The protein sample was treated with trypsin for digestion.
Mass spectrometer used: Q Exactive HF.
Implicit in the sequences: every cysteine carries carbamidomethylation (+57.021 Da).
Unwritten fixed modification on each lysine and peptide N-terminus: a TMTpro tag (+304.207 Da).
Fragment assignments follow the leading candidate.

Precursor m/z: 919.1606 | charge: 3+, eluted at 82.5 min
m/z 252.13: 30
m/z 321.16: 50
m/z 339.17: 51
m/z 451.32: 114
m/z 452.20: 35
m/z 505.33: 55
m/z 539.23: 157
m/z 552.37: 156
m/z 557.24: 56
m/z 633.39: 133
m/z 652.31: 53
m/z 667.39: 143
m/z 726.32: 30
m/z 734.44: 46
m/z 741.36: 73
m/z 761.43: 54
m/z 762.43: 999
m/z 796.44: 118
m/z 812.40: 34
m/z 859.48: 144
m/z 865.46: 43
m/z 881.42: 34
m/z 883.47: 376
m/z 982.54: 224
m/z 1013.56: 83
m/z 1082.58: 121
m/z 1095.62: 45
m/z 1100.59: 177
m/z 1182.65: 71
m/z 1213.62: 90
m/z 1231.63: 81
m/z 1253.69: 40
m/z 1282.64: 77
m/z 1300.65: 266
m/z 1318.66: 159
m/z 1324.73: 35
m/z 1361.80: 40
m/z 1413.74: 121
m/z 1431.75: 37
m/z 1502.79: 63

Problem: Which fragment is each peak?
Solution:
y1 451.32
y2 552.37
y3 667.39
y4 796.44
y5 883.47
y6 982.54
y7 1095.62
y8 1182.65
y9 1253.69
y10 1324.73
b2 505.33
b3 633.39
b4 762.43
b5 859.48
b7 1013.56
b8 1100.59
b9 1231.63
b10 1318.66
b11 1431.75
b12 1502.79
y5-H2O 865.46
b8-H2O 1082.58
b9-H2O 1213.62
b10-H2O 1300.65
b11-H2O 1413.74
a4 734.44
internal-PPG 252.13
internal-PPGS 339.17
internal-PPGSMS 557.24

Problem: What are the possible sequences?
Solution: TVQEPPGSMSIAASLVSEDTK
Reliability: 0.99

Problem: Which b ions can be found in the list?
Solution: b2, b3, b4, b5, b7, b8, b9, b10, b11 and b12.

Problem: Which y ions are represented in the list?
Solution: y1, y2, y3, y4, y5, y6, y7, y8, y9 and y10.

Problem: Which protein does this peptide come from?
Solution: RAB11-binding protein RELCH (Relch, A0A8I5ZRA1), residues 1181 to 1201.